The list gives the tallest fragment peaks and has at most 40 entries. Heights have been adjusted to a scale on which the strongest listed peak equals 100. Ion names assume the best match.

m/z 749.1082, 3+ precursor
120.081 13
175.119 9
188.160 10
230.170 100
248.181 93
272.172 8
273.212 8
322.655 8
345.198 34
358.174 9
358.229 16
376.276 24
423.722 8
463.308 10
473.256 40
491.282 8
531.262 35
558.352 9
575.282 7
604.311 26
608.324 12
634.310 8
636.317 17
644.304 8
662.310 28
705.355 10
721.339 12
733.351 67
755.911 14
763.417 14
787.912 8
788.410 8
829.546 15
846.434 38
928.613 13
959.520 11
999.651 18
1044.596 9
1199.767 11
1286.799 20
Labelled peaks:
175.119 y1 +R
272.172 y2 +P
829.546 y5 +SLK[TMT6plex]
928.613 y6 +V
999.651 y7 +A
1199.767 y9 +SL
1286.799 y10 +S
358.229 b1 +[TMT6plex]-Q
575.282 b3 +C[Carbamidomethyl]G
662.310 b4 +S
733.351 b5 +A
846.434 b6 +L
959.520 b7 +I
644.304 b4-H2O
705.355 a5
230.170 tag ion
Ranking:
1) [TMT6plex]-QC[Carbamidomethyl]GSALISSLAVSLK[TMT6plex]PR	0.99
Calculated monoisotopic mass: 2244.3030 Da
Error: -0.1 ppm
Bond coverage: 12 of 16
Protein match: CWF19-like protein 1 (Cwf19l1, A6JHE9)
Location: 175-191

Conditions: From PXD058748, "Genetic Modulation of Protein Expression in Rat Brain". organism=Rattus norvegicus. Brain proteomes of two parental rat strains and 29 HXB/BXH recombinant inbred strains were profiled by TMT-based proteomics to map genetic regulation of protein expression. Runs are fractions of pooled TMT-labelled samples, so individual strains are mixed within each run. Recorded for this sample: material: whole brain. Peptides were generated by digestion with trypsin. MS2 spectra: HCD, acquired on Orbitrap Fusion.